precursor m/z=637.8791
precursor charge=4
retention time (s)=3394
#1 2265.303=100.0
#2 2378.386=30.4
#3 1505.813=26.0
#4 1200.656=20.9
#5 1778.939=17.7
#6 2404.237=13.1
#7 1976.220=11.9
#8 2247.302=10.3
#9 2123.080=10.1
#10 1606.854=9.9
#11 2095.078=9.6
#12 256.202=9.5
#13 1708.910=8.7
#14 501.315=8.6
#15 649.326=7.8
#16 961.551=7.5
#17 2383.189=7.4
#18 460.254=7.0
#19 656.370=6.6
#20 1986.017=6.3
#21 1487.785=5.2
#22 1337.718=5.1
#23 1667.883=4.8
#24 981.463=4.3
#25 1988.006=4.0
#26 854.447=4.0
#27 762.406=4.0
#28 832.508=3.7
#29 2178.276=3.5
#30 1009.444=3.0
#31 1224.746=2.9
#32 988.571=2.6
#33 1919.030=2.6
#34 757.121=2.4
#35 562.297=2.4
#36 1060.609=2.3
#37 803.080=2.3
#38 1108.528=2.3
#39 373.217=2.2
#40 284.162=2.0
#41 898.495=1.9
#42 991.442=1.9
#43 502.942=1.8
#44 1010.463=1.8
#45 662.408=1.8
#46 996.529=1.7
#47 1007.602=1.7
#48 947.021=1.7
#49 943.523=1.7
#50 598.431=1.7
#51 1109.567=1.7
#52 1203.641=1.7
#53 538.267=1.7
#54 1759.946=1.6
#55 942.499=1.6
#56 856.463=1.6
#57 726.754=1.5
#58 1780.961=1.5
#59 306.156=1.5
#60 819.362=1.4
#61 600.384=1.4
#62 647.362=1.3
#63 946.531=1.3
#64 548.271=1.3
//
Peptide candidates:
#1 (cam)-IISSDARGVIGVVAGGGRIDKPLLK	0.35
Measured neutral mass: 2547.487 Da
Labelled peaks: y5 at 598.431 | y12 at 1224.746 | y13^2 at 662.408 | y20 at 1976.220 | y22 at 2178.276 | y22^3 at 726.754 | y23 at 2265.303 | y24 at 2378.386 | y23-H2O at 2247.302 | a2 at 256.202

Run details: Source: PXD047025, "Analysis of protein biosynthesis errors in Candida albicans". The sample was taken from Candida albicans. Experimental condition: strain: T0; genotype: wild type; material: cells; medium: YPD; time: exponential phase (OD 1.0-1.5). Enzymatic digestion was performed using trypsin. Analysis was carried out on Q Exactive.